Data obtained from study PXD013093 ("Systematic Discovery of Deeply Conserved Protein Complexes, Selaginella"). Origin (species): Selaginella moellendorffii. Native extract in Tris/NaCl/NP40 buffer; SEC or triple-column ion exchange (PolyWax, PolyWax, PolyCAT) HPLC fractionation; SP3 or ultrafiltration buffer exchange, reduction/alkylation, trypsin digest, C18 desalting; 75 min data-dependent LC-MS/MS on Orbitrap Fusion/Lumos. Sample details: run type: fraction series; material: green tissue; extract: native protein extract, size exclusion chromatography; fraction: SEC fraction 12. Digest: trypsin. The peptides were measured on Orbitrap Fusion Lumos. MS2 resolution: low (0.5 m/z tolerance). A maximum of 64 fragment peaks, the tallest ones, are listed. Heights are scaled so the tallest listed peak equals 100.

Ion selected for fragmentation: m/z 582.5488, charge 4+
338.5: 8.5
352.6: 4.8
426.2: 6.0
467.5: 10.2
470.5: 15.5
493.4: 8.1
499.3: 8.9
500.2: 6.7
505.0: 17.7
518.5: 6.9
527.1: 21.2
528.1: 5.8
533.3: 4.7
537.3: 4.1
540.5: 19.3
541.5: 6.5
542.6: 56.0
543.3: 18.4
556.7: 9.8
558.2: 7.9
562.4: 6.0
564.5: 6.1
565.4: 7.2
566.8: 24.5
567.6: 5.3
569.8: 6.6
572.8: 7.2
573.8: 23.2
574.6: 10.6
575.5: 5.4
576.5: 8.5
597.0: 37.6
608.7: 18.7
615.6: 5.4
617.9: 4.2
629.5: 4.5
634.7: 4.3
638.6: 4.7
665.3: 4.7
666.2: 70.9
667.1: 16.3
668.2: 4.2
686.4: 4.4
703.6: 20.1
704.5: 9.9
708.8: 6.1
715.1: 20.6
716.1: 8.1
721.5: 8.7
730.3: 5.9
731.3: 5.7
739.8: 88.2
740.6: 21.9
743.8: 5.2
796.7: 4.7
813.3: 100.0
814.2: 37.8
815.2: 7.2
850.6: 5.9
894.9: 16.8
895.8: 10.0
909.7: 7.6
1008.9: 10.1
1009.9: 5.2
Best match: GKGPSLYFM(+15.99)DYIATLHQLEK
Confidence in the match: 0.99
Formula: C107H163N25O31S | Error: -0.3 ppm | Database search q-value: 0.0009 | From protein: Proteasome subunit beta (SELMODRAFT_165201, D8QT24) | Position in protein: 109-128 | Species: Selaginella moellendorffii | Order taken from the database: G1-L6, A13-K20
Labelled peaks:
338.5: 8.5 [unknown]
352.6: 4.8 [unknown]
426.2: 6.0 [unknown]
467.5: 10.2 [unknown]
470.5: 15.5 [y8++]
493.4: 8.1 [y12+++]
499.3: 8.9 [b9++ or y4-H2O]
500.2: 6.7 [unknown]
505.0: 17.7 [unknown]
518.5: 6.9 [unknown]
527.1: 21.2 [y9++]
528.1: 5.8 [unknown]
533.3: 4.7 [unknown]
537.3: 4.1 [unknown]
540.5: 19.3 [b6]
541.5: 6.5 [b6 isotope]
542.6: 56.0 [y13+++]
543.3: 18.4 [unknown]
556.7: 9.8 [b10++]
558.2: 7.9 [unknown]
562.4: 6.0 [unknown]
564.5: 6.1 [unknown]
565.4: 7.2 [unknown]
566.8: 24.5 [unknown]
567.6: 5.3 [unknown]
569.8: 6.6 [unknown]
572.8: 7.2 [unknown]
573.8: 23.2 [unknown]
574.6: 10.6 [unknown]
575.5: 5.4 [unknown]
576.5: 8.5 [unknown]
597.0: 37.6 [y14+++]
608.7: 18.7 [y10++]
615.6: 5.4 [unknown]
617.9: 4.2 [unknown]
629.5: 4.5 [unknown]
634.7: 4.3 [unknown]
638.6: 4.7 [unknown]
665.3: 4.7 [unknown]
666.2: 70.9 [y11++]
667.1: 16.3 [unknown]
668.2: 4.2 [unknown]
686.4: 4.4 [unknown]
703.6: 20.1 [b7]
704.5: 9.9 [b7 isotope]
708.8: 6.1 [unknown]
715.1: 20.6 [unknown]
716.1: 8.1 [unknown]
721.5: 8.7 [b13-H2O++]
730.3: 5.9 [unknown]
731.3: 5.7 [unknown]
739.8: 88.2 [y12++]
740.6: 21.9 [unknown]
743.8: 5.2 [unknown]
796.7: 4.7 [unknown]
813.3: 100.0 [y13++]
814.2: 37.8 [unknown]
815.2: 7.2 [unknown]
850.6: 5.9 [unknown]
894.9: 16.8 [y14++]
895.8: 10.0 [unknown]
909.7: 7.6 [unknown]
1008.9: 10.1 [unknown]
1009.9: 5.2 [unknown]